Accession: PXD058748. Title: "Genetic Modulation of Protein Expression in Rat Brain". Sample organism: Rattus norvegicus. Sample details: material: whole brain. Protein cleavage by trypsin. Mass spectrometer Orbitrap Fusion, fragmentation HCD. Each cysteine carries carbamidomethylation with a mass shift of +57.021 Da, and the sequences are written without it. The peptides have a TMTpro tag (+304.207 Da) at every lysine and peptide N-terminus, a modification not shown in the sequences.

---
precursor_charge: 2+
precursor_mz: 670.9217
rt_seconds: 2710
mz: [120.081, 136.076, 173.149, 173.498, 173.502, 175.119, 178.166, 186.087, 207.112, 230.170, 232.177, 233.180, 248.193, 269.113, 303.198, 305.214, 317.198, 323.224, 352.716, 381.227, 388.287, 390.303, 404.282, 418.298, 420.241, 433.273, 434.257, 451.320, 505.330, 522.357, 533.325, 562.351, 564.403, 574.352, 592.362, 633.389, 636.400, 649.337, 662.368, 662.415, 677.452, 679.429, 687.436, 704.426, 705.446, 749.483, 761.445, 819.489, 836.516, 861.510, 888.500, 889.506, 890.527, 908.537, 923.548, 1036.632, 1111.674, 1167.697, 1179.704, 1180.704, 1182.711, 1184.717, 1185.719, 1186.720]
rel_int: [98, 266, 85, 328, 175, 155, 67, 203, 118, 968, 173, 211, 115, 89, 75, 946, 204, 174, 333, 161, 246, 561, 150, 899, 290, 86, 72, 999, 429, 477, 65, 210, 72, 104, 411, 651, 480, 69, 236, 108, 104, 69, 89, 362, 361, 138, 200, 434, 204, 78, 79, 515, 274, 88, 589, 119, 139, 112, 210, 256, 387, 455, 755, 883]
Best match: ISSLNAK - 99%
Monoisotopic mass: 1339.8320 Da
Precursor mass error: -2.4 ppm
Bonds covered: 6 of 6
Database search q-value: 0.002
Source protein: Dmx-like 2 (Dmxl2, F1M3W5)
Location: 1915-1921
Neutral mass: 1339.829 Da
Stretches of unproven order: none
Ion assignments:
451.320: y1
522.357: y2
636.400: y3
749.483: y4
836.516: y5
923.548: y6
418.298: b1
505.330: b2
592.362: b3
705.446: b4
819.489: b5
890.527: b6
574.352: b3-H2O
687.436: b4-H2O
390.303: a1
677.452: a4
662.415: precursor-NH3(2+)
305.214: whole tag